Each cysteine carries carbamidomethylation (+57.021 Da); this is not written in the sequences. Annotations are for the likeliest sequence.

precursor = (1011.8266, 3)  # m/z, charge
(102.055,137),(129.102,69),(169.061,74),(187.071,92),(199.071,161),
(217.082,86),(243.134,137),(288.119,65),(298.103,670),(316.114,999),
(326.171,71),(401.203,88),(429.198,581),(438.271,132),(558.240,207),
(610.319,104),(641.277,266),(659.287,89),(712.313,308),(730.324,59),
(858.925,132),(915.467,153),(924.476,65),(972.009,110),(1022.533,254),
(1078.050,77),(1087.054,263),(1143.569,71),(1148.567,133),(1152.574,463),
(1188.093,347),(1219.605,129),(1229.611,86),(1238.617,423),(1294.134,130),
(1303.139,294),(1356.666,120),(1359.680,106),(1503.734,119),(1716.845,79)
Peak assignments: 438.27 is y(3) +KYK, 610.32 is y(5) +GD, 924.48 is y(8) +GKE, 1148.57 is y(10) +HS, 1219.61 is y(11) +A, 1356.67 is y(12) +H, 1503.73 is y(13) +F, 1716.85 is y(15) +NV, 858.93 is y(15)++, 915.47 is y(16)++ +I, 972.01 is y(17)++ +L, 1022.53 is y(18)++ +T, 1087.05 is y(19)++ +E, 1152.57 is y(20)++ +M, 1188.09 is y(21)++ +A, 1238.62 is y(22)++ +T, 1303.14 is y(23)++ +E, 1359.68 is y(24)++ +L, 187.07 is b(2) +[Acetyl]-GS, 316.11 is b(3) +E, 429.20 is b(4) +L, 558.24 is b(5) +E, 659.29 is b(6) +T, 730.32 is b(7) +A, 129.10 is y(1)-H2O, 1078.05 is y(19)-H2O++, 1143.57 is y(20)-H2O++, 1229.61 is y(22)-H2O++, 1294.13 is y(23)-H2O++, 169.06 is b(2)-H2O, 298.10 is b(3)-H2O, 641.28 is b(6)-H2O, 712.31 is b(7)-H2O, 288.12 is a(3), 401.20 is a(4), 199.07 is int SE-H2O, 217.08 is int SE, 243.13 is int EL, 102.06 is imm E
Leading candidate: [Acetyl]-GSELETAMETLINVFHAHSGKEGDKYK (prob. 0.99)
PTMs: acetylation on the N-terminus; Elemental formula: C132H205N35O45S; Precursor mass error: +1.0 ppm; Cleavages seen: 18 of 26; Protein's organism: Homo sapiens; Precursor neutral mass: 3032.458 Da; Order not fixed by the main ion series: G1-S2, N13-V14, H18-S19, G20-E22, G23-D24, K25-K27

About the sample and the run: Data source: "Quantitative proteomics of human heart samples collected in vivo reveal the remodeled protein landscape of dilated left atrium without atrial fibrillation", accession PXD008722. The material is from Homo sapiens. Sample details: material: right atrium biopsy; clinical group: mitral valve regurgitation; fraction: 6. Cleaved with trypsin. Recorded with HCD fragmentation (instrument: Q Exactive).